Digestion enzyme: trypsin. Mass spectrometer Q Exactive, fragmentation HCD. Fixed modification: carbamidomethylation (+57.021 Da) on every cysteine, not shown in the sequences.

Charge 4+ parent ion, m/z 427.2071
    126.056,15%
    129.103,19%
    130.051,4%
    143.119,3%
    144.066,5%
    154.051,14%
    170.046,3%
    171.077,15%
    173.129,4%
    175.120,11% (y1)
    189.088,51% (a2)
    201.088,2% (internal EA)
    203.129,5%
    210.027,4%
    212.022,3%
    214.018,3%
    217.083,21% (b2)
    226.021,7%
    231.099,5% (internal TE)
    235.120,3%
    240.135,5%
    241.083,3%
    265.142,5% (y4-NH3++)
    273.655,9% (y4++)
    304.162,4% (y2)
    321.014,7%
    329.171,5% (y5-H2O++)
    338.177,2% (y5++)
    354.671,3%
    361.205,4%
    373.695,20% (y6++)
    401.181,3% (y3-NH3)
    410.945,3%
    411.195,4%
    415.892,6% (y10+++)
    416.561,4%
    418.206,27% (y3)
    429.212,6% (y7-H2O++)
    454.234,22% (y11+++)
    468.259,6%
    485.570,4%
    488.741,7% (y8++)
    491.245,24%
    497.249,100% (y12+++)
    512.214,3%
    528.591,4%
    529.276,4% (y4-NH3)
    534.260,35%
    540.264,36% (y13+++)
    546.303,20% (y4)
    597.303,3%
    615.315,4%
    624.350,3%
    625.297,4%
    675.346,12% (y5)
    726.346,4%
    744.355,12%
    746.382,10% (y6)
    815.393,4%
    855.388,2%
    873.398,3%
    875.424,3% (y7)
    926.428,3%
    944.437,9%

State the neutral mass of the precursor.
1704.799 Da; that is (m/z − 1.00728) times 4.

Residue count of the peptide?
Number of residues: 14.

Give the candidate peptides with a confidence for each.
SEEDRLTEAEKNER
Reliability: confident
Not ruled out: none

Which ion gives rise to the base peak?
It is y12+++ at m/z 497.249: the last 12 residues (EDRLTEAEKNER), charge 3+.